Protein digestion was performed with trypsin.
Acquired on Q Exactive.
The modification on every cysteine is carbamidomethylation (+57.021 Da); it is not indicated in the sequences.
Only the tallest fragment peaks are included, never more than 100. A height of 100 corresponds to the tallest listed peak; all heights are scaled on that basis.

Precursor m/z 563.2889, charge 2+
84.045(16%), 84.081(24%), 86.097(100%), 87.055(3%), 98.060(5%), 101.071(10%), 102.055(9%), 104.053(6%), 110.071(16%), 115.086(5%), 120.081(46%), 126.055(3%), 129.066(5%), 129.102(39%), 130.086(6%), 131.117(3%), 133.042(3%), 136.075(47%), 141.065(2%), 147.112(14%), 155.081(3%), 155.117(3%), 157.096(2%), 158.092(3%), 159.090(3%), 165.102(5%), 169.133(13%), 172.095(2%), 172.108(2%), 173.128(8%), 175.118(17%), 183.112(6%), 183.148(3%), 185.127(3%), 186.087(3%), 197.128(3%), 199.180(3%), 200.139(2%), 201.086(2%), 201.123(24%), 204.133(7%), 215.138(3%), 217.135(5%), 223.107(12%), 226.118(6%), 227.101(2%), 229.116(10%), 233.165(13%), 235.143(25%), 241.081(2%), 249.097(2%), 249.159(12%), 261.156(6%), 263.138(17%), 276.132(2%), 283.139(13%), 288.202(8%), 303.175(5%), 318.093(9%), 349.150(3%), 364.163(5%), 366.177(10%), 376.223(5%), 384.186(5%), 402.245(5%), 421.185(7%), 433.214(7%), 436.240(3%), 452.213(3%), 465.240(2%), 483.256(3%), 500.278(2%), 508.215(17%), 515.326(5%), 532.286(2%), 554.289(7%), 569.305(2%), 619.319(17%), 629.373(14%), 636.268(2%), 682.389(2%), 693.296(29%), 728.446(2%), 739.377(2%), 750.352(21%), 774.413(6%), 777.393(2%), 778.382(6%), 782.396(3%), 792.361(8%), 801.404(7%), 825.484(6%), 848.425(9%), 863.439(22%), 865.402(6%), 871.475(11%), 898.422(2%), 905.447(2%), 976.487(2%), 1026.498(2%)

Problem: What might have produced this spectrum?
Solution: VYLMSVSGNR (confidence 99%)

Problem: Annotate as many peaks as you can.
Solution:
86.097	immonium L/I
136.075	immonium Y
235.143	a2
863.439	y8
750.352	y7
619.319	y6
263.138	b2
175.118	y1
433.214	y4
554.289	p-18^2+
104.053	immonium M
376.223	b3
87.055	immonium N
158.092	y1-17
532.286	y5
1026.498	y9

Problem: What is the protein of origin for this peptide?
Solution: ABCB10 (MEDL_57442, A0A8S3UIP7), residues 145 to 154.

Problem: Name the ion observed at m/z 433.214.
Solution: The peak at m/z 433.214 is y4: the last 4 residues (SGNR), charge 1+.